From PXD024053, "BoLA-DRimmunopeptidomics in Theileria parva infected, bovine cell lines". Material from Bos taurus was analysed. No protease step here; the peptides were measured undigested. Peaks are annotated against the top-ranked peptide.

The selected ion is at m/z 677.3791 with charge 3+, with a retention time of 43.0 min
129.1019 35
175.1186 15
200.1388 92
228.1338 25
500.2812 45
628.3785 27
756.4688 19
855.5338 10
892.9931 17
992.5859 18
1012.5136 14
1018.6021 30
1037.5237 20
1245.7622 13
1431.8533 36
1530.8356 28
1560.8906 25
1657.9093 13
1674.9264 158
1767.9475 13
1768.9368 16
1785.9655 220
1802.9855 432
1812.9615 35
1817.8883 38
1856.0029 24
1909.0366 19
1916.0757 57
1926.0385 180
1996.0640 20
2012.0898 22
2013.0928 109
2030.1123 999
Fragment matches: y1 (175.1186), y4 (500.2812), y5 (628.3785), y6 (756.4688), y7 (855.5338), y8 (1018.6021), y10 (1245.7622), y11 (1431.8533), y12 (1560.8906), y13 (1674.9264), y14 (1802.9855), y15 (1916.0757), b2 (228.1338), b8 (1012.5136), b12 (1530.8356), b15 (1856.0029), y13-NH3 (1657.9093), y14-NH3 (1785.9655), y14-H2O++ (892.9931), a2 (200.1388), precursor (2030.1123)
First choice: NIQNEWKVYVKKPLDR, 99%
Formula: C93H148N26O25
Monoisotopic mass: 2029.1109 Da
Share of listed intensity explained: 81%
Bond coverage: 12 of 15
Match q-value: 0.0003
Organism: Bos taurus
Neutral mass: 2029.115 Da
Stretches of unproven order: K7-V8, P13-D15